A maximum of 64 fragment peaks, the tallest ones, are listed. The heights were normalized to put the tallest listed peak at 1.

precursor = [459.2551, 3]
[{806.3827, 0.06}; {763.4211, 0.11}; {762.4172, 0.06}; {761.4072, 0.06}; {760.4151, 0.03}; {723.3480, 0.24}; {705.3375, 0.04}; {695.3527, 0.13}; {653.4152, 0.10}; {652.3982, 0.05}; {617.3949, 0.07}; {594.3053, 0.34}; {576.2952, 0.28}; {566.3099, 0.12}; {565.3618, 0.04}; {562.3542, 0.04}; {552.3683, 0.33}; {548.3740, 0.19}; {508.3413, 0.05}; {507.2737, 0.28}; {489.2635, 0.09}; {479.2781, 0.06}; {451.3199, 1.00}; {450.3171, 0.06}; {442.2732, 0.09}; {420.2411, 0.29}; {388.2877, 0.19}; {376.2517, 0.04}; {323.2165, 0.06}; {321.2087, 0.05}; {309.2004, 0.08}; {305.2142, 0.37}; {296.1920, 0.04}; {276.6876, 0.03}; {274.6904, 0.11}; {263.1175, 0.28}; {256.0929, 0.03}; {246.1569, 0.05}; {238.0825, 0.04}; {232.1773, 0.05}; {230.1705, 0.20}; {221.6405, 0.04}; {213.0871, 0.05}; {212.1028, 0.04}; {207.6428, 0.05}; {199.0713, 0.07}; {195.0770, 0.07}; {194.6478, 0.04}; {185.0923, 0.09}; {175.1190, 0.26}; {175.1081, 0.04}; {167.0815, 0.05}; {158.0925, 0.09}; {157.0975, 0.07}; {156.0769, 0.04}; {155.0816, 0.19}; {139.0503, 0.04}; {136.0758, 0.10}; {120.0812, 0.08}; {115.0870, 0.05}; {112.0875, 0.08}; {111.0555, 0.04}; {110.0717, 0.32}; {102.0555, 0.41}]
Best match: (tmtpro)-DSSETTK(tmtpro)
Probability correct: 98%
PTMs: a TMTpro tag on the N-terminus and a TMTpro tag on K7 | Precursor mass error: -3.8 ppm | Bond coverage: 6 of 6 | Measured neutral mass: 1374.743 Da | Residues whose order the peaks leave open: none
Assignments:
- 451.3199: y1
- 552.3683: y2
- 276.6876: y2²⁺
- 653.4152: y3
- 420.2411: b1
- 507.2737: b2
- 594.3053: b3
- 723.3480: b4
- 489.2635: b2-H2O
- 576.2952: b3-H2O
- 705.3375: b4-H2O
- 806.3827: b5-H2O
- 479.2781: a2
- 566.3099: a3
- 695.3527: a4
- 102.0555: imm E
- 305.2142: intact tag

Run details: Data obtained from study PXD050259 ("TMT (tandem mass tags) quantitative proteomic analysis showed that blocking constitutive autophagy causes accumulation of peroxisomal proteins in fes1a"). Sample from Arabidopsis thaliana. Recorded for this sample: material: seedlings; medium: MS solid medium. Proteins were subjected to digestion with trypsin. How were the spectra acquired? On Q Exactive HF, using HCD.